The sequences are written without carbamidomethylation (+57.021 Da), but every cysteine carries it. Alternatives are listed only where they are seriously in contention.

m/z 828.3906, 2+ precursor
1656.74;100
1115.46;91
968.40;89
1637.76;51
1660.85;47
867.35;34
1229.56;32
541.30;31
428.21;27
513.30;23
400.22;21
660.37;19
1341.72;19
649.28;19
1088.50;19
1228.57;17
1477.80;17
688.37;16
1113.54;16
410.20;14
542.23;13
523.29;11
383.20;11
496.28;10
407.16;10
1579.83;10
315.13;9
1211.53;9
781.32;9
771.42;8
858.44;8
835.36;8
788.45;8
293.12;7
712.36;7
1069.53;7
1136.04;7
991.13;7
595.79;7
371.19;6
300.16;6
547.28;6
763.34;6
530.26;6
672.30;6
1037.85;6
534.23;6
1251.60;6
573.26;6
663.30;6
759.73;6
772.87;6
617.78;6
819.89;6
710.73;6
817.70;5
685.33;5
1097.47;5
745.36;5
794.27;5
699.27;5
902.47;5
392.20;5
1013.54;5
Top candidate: GAGEILFTSMDNDGTK
Confidence: strong
Mods: none | Elemental formula: C69H110N18O27S | Calculated monoisotopic mass: 1654.7509 Da | Error: +9.5 ppm | Share of listed intensity explained: 46% | Bond coverage: 6 of 15 | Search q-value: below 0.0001 | From protein: Imidazole glycerol phosphate synthase subunit HisF (hisF, A5FFX6) | Residues: 164-179 | Order taken from the database: G1-E4, S9-M10, D11-K16
Ion assignments:
1656.74;100 <?>
1115.46;91 <y10>
968.40;89 <y9>
1637.76;51 <?>
1660.85;47 <?>
867.35;34 <y8>
1229.56;32 <?>
541.30;31 <b6>
428.21;27 <b5>
513.30;23 <a6>
400.22;21 <a5>
660.37;19 <a7>
1341.72;19 <?>
649.28;19 <y6>
1088.50;19 <?>
1228.57;17 <y11>
1477.80;17 <?>
688.37;16 <b7>
1113.54;16 <?>
410.20;14 <b5-H2O>
542.23;13 <?>
523.29;11 <b6-H2O>
383.20;11 <?>
496.28;10 <?>
407.16;10 <?>
1579.83;10 <?>
315.13;9 <b4>
1211.53;9 <y11-NH3>
781.32;9 <?>
771.42;8 <b8-H2O>
858.44;8 <b9-H2O>
835.36;8 <?>
788.45;8 <?>
293.12;7 <?>
712.36;7 <?>
1069.53;7 <?>
1136.04;7 <?>
991.13;7 <?>
595.79;7 <?>
371.19;6 <?>
300.16;6 <internal-GEI>
547.28;6 <?>
763.34;6 <?>
530.26;6 <?>
672.30;6 <?>
1037.85;6 <?>
534.23;6 <?>
1251.60;6 <?>
573.26;6 <?>
663.30;6 <?>
759.73;6 <?>
772.87;6 <?>
617.78;6 <?>
819.89;6 <precursor-NH3++>
710.73;6 <?>
817.70;5 <?>
685.33;5 <?>
1097.47;5 <y10-H2O>
745.36;5 <?>
794.27;5 <?>
699.27;5 <?>
902.47;5 <?>
392.20;5 <?>
1013.54;5 <?>

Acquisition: The sample was prepared from Flavobacterium johnsoniae. Peptides were generated by digestion with trypsin. The instrument used was timsTOF Pro.